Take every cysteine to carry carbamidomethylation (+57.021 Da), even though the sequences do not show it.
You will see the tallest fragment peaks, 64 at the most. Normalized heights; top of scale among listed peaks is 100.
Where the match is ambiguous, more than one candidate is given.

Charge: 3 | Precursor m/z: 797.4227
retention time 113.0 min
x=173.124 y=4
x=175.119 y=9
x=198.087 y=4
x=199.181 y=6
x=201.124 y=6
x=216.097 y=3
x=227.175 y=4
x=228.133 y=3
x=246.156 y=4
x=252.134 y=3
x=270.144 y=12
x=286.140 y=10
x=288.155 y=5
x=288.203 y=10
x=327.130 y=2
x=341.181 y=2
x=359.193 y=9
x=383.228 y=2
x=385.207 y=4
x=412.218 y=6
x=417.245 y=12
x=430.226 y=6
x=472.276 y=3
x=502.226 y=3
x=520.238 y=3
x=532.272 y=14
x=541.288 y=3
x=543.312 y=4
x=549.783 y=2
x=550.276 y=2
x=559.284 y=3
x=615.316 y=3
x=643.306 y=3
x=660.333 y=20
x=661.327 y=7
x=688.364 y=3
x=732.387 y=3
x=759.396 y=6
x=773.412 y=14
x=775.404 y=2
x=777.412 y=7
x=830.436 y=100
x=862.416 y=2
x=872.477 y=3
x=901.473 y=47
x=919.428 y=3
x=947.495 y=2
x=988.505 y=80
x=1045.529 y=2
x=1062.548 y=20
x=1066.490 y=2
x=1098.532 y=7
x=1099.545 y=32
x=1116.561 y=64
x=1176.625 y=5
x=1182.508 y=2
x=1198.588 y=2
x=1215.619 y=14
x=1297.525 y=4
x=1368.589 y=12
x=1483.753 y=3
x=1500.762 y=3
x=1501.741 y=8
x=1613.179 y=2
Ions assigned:
* 175.119 = y1 +R
* 288.203 = y2 +L
* 417.245 = y3 +E
* 532.272 = y4 +D
* 660.333 = y5 +Q
* 773.412 = y6 +L
* 830.436 = y7 +G
* 901.473 = y8 +A
* 988.505 = y9 +S
* 1116.561 = y10 +Q
* 1500.762 = y14
* 201.124 = b2 +IS
* 288.155 = b3 +S
* 472.276 = b5 +LA
* 543.312 = b6 +A
* 777.412 = b8 +SF
* 1062.548 = b11 +IGD
* 643.306 = y5-NH3
* 1099.545 = y10-NH3
* 549.783 = y10-H2O 2+
* 550.276 = y10-NH3 2+
* 270.144 = b3-H2O
* 383.228 = b4-H2O
* 759.396 = b8-H2O
* 198.087 = internal QS-H2O
* 216.097 = internal QS
* 228.133 = internal VQ
* 286.140 = internal IGD
* 359.193 = internal SSLA
* 385.207 = internal GDLV
Best hit: ISSLAASFIGDLVQSAGLQDELR (0.99)
Modifications: none; Error: -1.1 ppm; Protein match: Phosphoacetylglucosamine mutase (SMACR_05188, A0A8S8ZSI7); Measured neutral mass: 2389.246 Da; Stretches of unproven order: I1-S2, L4-A5, S7-F8, G10-D11, L12-V13

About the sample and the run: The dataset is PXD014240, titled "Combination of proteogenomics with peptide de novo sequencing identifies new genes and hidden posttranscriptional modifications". Sampled organism(s): Sordaria macrospora. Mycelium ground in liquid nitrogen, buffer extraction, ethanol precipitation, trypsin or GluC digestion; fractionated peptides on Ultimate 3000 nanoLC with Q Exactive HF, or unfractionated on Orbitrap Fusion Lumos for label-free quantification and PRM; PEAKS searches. Sample details: strain: R19027 (wild type); genotype: wild type; genome: PRJNA391581; material: mycelium; time: 7 days; medium: BMM liquid medium; method: trypsin digestion, pH 8. Proteins were cut into peptides with trypsin.